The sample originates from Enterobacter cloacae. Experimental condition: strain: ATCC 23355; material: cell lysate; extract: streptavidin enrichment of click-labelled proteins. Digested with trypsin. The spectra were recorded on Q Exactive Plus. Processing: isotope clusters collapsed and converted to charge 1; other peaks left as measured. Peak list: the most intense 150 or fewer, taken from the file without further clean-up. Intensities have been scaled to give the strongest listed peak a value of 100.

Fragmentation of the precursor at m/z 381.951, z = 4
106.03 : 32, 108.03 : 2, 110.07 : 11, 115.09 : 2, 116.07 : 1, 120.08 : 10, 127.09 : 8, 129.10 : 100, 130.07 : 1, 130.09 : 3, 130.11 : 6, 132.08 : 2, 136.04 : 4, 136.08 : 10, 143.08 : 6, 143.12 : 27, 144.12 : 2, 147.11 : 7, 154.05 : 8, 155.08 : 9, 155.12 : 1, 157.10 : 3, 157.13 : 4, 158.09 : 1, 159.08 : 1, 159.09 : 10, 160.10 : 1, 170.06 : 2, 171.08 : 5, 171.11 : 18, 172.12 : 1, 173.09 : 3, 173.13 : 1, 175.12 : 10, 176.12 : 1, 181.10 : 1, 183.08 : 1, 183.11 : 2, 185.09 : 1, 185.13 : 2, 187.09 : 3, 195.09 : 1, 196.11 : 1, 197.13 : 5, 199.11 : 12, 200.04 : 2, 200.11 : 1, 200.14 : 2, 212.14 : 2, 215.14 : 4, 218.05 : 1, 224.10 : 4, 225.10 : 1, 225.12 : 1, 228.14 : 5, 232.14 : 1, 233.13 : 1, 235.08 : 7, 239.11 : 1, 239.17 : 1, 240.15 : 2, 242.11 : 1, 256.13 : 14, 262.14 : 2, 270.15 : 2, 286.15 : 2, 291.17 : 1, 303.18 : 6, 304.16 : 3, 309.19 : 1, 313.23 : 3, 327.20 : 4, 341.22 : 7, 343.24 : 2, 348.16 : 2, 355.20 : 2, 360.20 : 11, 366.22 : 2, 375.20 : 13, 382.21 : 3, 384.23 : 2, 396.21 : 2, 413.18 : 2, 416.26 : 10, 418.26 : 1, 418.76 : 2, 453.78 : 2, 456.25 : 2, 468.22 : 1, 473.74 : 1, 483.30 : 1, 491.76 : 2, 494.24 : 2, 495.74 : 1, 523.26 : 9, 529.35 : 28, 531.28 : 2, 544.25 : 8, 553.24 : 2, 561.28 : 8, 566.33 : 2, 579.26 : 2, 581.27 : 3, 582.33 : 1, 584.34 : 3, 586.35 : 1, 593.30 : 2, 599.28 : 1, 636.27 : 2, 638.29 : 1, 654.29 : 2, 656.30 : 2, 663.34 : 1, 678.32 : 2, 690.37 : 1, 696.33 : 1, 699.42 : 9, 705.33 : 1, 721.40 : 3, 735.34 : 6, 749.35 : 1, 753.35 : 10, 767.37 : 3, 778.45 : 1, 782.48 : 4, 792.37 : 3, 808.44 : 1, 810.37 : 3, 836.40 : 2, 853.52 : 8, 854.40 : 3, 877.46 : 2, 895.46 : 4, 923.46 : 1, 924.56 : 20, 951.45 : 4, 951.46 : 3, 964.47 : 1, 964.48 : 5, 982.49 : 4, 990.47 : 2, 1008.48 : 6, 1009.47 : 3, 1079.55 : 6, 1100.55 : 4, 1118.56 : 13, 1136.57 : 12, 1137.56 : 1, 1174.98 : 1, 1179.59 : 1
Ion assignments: 147.11 [y1], 286.15 [y8^3], 171.11 [b1], 228.14 [b2], 341.22 [b3], 582.33 [b6], 129.10 [y1-H2O], 130.09 [y1-NH3], 143.12 [a1], 200.14 [a2], 313.23 [a3], 110.07 [immonium H], 130.11 [y1-H2O isotope], 144.12 [a1 isotope]
Hits:
  (+57.02)-IGIGPSSSHTVGPMK (very weak)
  IGIGPSSSH(+57.02)TVGPMK (very weak)